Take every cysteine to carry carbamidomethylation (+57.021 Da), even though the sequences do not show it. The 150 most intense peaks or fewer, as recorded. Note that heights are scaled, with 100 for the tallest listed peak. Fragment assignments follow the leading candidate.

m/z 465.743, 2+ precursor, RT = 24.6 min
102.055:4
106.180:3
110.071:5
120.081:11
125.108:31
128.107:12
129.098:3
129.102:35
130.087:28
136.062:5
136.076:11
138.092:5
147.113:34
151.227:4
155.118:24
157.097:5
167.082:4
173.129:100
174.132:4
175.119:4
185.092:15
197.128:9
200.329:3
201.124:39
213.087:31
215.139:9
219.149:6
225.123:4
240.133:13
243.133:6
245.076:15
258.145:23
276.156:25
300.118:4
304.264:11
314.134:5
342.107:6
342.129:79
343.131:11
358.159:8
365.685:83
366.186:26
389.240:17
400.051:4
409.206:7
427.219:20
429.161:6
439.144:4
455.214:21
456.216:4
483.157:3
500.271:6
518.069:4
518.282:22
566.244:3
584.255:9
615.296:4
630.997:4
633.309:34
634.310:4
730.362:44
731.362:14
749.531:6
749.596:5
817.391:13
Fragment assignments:
y1+ +K	147.113
y2+ +E	276.156
y3+ +I	389.240
y4+ +E	518.282
y5+ +D	633.309
y6+ +P	730.362
y6++	365.685
y7+ +S	817.391
y7++	409.206
b2+ +LS	201.124
y1-H2O+	129.102
y1-NH3+	130.087
y2-H2O+	258.145
y4-H2O+	500.271
y5-H2O+	615.296
a2+	173.129
internal SP-CO	157.097
internal SP-H2O	167.082
internal SP	185.092
internal PD	213.087
internal EI-CO	215.139
internal EI-H2O	225.123
internal EI	243.133
internal DE	245.076
internal SPD	300.118
internal PDE	342.129
internal DEI	358.159
internal SPDE	429.161
internal PDEI	455.214
internal PDEIE	584.255
Imm-E	102.055
a2+ isotope	174.132
internal PDE isotope	343.131
y6++ isotope	366.186
internal PDEI isotope	456.216
y5+ isotope	634.310
y6+ isotope	731.362
Suggested sequence: LSPDEIEK (99%)
Mods: none; Monoisotopic mass: 929.4706 Da; Stretches of unproven order: none

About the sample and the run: The specimen is from Macrostomum lignano. Sample conditions: strain: DV1. Cleaved with trypsin. Tandem mass spectra were obtained on Q Exactive by means of HCD fragmentation.